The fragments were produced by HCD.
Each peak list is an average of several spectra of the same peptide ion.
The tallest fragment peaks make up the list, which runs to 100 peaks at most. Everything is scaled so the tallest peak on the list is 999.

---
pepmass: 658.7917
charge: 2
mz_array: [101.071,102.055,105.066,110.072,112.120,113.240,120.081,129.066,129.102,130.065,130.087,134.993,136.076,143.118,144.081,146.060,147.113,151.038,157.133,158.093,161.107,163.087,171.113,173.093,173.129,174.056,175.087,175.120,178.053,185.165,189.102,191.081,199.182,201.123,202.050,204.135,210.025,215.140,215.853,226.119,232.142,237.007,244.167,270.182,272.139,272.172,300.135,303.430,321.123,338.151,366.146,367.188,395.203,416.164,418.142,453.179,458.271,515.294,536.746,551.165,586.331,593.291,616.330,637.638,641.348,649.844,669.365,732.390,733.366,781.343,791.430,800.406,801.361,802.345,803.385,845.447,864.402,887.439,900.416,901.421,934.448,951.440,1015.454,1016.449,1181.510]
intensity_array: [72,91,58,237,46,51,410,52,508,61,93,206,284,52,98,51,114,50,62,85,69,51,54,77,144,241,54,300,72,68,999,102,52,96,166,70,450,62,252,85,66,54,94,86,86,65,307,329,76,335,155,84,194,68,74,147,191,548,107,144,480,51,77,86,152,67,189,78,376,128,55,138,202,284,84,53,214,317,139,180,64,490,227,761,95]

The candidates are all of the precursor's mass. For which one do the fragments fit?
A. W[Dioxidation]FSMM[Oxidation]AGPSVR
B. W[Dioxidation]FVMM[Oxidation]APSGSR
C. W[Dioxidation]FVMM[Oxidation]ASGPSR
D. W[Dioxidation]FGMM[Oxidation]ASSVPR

A fits best.

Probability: 98%
Marked peaks: 120.081 is imm(F), 158.093 is y1-17, 175.120 is y1, 191.081 is a1, 226.119 is AGP internal, 338.151 is a2, 366.146 is b2, 367.188 is y7^2, 453.179 is b3, 458.271 is y4, 515.294 is y5, 586.331 is y6, 669.365 is y7-64, 733.366 is y7, 800.406 is y8-64, 864.402 is y8, 887.439 is y9-64, 951.440 is y9